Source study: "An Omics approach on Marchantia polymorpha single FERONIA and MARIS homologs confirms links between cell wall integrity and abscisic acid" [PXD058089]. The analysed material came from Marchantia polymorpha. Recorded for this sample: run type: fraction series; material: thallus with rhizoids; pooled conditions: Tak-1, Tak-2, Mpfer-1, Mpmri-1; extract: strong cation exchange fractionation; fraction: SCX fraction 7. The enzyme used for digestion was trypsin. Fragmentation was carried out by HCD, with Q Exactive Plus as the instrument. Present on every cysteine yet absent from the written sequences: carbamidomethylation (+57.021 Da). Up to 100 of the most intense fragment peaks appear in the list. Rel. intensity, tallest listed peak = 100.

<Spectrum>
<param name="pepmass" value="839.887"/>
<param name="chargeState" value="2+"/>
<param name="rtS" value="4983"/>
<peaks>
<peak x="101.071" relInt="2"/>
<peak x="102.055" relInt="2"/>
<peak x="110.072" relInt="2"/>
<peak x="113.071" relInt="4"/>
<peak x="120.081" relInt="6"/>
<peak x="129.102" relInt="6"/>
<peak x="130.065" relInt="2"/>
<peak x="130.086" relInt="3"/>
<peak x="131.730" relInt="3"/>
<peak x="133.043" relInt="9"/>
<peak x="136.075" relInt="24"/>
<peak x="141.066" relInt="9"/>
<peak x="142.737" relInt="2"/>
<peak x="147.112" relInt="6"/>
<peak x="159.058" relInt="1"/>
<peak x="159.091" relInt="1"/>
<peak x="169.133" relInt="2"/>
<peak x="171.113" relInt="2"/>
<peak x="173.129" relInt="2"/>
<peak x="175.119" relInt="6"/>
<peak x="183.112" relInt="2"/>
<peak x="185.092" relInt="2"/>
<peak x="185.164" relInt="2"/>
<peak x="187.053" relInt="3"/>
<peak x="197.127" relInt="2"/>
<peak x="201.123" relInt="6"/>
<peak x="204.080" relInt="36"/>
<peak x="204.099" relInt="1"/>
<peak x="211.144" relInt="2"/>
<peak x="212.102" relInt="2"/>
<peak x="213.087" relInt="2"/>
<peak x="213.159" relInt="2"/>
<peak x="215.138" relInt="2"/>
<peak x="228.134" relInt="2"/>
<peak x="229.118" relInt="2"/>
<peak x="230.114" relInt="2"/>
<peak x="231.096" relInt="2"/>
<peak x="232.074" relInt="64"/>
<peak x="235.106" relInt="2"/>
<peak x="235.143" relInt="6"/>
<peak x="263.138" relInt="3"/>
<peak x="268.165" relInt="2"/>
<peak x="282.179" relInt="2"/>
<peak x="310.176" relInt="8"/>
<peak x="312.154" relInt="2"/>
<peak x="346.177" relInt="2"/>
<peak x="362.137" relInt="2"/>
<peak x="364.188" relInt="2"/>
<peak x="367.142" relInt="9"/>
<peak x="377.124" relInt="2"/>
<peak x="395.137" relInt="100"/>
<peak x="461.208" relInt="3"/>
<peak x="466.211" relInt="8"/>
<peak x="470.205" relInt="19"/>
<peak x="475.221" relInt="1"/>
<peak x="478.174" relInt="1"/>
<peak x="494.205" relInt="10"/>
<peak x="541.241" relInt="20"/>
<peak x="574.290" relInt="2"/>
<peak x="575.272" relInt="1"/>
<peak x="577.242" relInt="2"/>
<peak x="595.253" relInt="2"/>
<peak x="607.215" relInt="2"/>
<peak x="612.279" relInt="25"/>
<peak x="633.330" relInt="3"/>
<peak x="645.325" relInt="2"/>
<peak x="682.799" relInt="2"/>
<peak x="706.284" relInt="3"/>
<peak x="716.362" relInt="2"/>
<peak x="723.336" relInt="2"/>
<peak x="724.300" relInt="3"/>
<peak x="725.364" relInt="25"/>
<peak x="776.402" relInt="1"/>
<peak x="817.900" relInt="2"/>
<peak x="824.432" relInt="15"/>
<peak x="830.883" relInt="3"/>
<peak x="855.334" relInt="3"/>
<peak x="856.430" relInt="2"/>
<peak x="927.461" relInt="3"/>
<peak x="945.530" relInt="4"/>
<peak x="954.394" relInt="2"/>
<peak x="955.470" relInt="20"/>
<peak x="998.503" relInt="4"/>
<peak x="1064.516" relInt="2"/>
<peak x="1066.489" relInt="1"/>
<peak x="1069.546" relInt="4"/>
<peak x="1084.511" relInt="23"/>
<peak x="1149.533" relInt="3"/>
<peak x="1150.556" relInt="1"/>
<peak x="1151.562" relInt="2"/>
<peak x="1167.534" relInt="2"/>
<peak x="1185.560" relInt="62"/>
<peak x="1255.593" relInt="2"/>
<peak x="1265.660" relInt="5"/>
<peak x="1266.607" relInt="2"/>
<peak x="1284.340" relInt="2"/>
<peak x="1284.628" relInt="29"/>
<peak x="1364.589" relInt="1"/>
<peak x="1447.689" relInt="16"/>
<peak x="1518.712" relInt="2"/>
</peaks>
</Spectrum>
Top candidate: CAYVTEMVLAACYK (99%)
PTMs: only the fixed ones
Chemical formula: C73H115N17O22S3
Calculated monoisotopic mass: 1677.7565 Da
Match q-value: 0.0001
Measured neutral mass: 1677.759 Da
Peak labels: immonium E = 102.055, y1-H2O = 129.102, y1-NH3 = 130.086, a1 = 133.043, immonium Y = 136.075, y1 = 147.112, internal VT-CO = 173.129, internal VT-H2O = 183.112, internal VL-CO = 185.164, internal VT = 201.123, a2 = 204.080, internal TE-H2O = 213.087, internal VL = 213.159, internal TE = 231.096, b2 = 232.074, internal AY = 235.106, internal YV-CO = 235.143, internal YV = 263.138, y2 = 310.176, internal YVT-H2O = 346.177, internal TEM = 362.137, internal YVT = 364.188, a3 = 367.142, b3-H2O = 377.124, b3 = 395.137, internal VTEM = 461.208, a4 = 466.211, y3 = 470.205, b4 = 494.205, y4 = 541.241, b5-H2O = 577.242, b5 = 595.253, y5 = 612.279, b6-H2O = 706.284, b6 = 724.300, y6 = 725.364, y7 = 824.432, p-H2O(2+) = 830.883, b7 = 855.334, b8 = 954.394, y8 = 955.470, y9 = 1084.511, y10 = 1185.560, y11-H2O = 1266.607, y11 = 1284.628, y12 = 1447.689